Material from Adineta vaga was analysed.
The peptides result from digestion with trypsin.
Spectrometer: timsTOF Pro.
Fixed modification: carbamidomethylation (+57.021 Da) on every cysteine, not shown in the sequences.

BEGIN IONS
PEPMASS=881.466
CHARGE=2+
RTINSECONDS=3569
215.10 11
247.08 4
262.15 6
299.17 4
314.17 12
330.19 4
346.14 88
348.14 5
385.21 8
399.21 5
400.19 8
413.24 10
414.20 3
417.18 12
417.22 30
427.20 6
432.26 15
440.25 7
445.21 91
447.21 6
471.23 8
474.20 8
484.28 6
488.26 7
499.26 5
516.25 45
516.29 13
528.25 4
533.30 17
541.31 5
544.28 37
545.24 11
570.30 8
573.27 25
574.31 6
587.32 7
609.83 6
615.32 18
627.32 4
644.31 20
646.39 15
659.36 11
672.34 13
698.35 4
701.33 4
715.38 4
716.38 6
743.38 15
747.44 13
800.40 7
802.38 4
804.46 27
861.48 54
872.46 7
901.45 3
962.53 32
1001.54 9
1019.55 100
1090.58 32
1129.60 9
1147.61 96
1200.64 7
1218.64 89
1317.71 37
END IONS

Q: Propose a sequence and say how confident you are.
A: VDMVVAGAGTGGTLTGLSR
Confidence in the match: 0.99

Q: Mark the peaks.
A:
y11	1019.55
y13	1147.61
b4	445.21
y14	1218.64
b3	346.14
y9	861.48
y15	1317.71
b5	544.28
y12	1090.58
y10	962.53
a4	417.22
y8	804.46
b6	615.32
y5	533.30
y6	646.39
y4	432.26
b8	743.38
y7	747.44
a5	516.29
b7	672.34
b2	215.10
y15(2+)	659.36
y13-H2O	1129.60
y11-H2O	1001.54
precursor-H2O(2+)	872.46
y14-H2O	1200.64
a6	587.32
b9	800.40
y2	262.15
b4-H2O	427.20
y14(2+)	609.83
y13(2+)	574.31
int(MVV)	330.19
a8	715.38
int(VAGA)	299.17
int(DM)	247.08
b10	901.45

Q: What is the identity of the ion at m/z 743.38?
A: The peak at m/z 743.38 belongs to b8, i.e. the first 8 residues (VDMVVAGA), charge 1+.

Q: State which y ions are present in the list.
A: y2, y4, y5, y6, y7, y8, y9, y10, y11, y12, y13, y14 and y15.

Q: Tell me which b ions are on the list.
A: b2, b3, b4, b5, b6, b7, b8, b9 and b10.

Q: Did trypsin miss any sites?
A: None present.